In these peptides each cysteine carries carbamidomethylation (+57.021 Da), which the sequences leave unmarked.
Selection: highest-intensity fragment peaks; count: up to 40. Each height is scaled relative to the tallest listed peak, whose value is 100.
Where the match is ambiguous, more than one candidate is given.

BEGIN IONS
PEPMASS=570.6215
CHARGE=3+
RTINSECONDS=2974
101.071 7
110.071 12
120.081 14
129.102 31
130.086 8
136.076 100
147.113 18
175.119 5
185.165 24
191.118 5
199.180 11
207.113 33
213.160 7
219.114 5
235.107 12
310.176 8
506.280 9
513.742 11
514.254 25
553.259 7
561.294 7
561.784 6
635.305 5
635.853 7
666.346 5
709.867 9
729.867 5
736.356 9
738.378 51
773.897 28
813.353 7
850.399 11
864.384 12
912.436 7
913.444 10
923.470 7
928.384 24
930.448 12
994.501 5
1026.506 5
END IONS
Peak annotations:
101.071 imm Q
129.102 y1-H2O
130.086 y1-NH3
136.076 imm Y
147.113 y1
207.113 a2
235.107 b2
310.176 y2
553.259 y4
635.305 b11-NH3 2+
666.346 y5
709.867 y11 2+
729.867 y12-NH3 2+
738.378 y12 2+
773.897 y13 2+
1026.506 b9-H2O
Proposed sequence: YAGPEREQLIENYK
Probability correct: 99%
Modified residues: none | Monoisotopic mass: 1708.8420 Da | Mass error: +0.4 ppm | Bond coverage: 7 of 13 | Neutral mass: 1708.843 Da

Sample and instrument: Protein cleavage by trypsin. Mass spectrometer: Orbitrap Exploris 480. Fragmentation method: HCD.